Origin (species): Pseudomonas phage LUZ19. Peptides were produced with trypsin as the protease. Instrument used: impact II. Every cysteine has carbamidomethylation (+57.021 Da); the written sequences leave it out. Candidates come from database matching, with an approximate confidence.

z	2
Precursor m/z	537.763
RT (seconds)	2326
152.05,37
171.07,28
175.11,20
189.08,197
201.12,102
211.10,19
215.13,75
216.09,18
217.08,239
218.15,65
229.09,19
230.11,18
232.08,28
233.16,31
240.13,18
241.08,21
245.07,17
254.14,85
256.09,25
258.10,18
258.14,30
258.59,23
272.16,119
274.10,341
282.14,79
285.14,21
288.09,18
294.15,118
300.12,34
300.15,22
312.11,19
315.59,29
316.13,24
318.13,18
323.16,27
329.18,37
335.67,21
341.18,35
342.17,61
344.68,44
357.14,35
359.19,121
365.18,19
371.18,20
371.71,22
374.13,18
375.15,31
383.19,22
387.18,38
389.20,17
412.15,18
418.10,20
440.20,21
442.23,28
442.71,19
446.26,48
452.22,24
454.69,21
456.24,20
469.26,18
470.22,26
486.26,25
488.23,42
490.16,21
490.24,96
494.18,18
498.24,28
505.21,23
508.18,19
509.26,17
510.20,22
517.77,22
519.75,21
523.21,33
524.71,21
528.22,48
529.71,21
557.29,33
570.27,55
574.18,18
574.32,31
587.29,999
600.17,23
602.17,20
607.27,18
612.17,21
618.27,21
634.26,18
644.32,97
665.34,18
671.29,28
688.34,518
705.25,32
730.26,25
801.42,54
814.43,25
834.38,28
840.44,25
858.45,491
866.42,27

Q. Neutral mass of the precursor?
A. The m/z less the proton mass (1.00728), all multiplied by 2, is 1073.511 Da.

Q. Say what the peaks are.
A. {"y1": 175.11, "a2": 189.08, "b2": 217.08, "b3-H2O": 256.09, "int(GLT)": 272.16, "b3": 274.10, "int(EGL-H2O)": 282.14, "y5(2+)": 294.15, "int(EGL)": 300.15, "int(PMS)": 316.13, "y6-H2O(2+)": 335.67, "y3-NH3": 342.17, "y6(2+)": 344.68, "a4": 359.19, "b4": 387.18, "b5-H2O": 470.22, "b5": 488.23, "y4": 490.24, "y5-NH3": 570.27, "y5": 587.29, "y6": 688.34, "y7": 801.42, "y8-H2O": 840.44, "y8": 858.45}

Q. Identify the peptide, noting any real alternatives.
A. SEGLTPMSPR (near certain)

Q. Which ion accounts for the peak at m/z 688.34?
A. The ion y6 gives the peak at m/z 688.34; it corresponds to the last 6 residues (TPMSPR), charge 1+.

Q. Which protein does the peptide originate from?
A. Major capsid protein (gp32, A9J7B7), residues 194 to 203.

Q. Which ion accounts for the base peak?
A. The signal at m/z 587.29 is annotated y5: the last 5 residues (PMSPR), charge 1+.